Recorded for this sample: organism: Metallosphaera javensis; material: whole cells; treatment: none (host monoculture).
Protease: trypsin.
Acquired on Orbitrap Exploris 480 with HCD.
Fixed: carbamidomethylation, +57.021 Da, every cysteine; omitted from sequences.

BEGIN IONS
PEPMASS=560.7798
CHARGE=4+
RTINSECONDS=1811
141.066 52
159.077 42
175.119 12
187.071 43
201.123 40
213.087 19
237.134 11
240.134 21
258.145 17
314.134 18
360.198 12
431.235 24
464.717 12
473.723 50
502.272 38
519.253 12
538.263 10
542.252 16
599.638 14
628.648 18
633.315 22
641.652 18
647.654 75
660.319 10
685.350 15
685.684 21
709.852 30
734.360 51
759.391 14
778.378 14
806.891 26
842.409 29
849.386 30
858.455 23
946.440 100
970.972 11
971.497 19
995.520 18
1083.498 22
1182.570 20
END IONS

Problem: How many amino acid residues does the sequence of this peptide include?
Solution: The peptide has 22 residues.

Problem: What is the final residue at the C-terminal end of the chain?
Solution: R (arginine).

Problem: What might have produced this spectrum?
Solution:
  ADIGSLAGHHVVHPDTMAAANR	confident

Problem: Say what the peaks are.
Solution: 159.077 is a2; 175.119 is y1; 187.071 is b2; 201.123 is internal SL; 213.087 is internal PD; 237.134 is internal HV; 240.134 is internal IGS-H2O; 258.145 is internal IGS; 314.134 is internal PDT; 360.198 is y3; 431.235 is y4; 464.717 is y9-H2O²⁺; 473.723 is y9²⁺; 502.272 is y5; 519.253 is y14³⁺; 538.263 is y15³⁺; 542.252 is y10²⁺; 599.638 is y17³⁺; 628.648 is y18³⁺; 633.315 is y6; 647.654 is y19³⁺; 685.350 is b8; 709.852 is y13²⁺; 734.360 is y7; 778.378 is y14²⁺; 806.891 is y15²⁺; 842.409 is y16²⁺; 849.386 is y8; 946.440 is y9; 970.972 is y19²⁺; 1083.498 is y10; 1182.570 is y11

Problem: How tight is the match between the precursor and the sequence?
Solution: Error -0.7 ppm vs. calculated m/z 560.7802.

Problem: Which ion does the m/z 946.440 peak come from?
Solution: At m/z 946.440 the ion is y9, which denotes the last 9 residues (PDTMAAANR), charge 1+.

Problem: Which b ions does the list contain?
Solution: b2 and b8.

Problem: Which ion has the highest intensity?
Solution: m/z 946.440, ion y9, the last 9 residues (PDTMAAANR), charge 1+.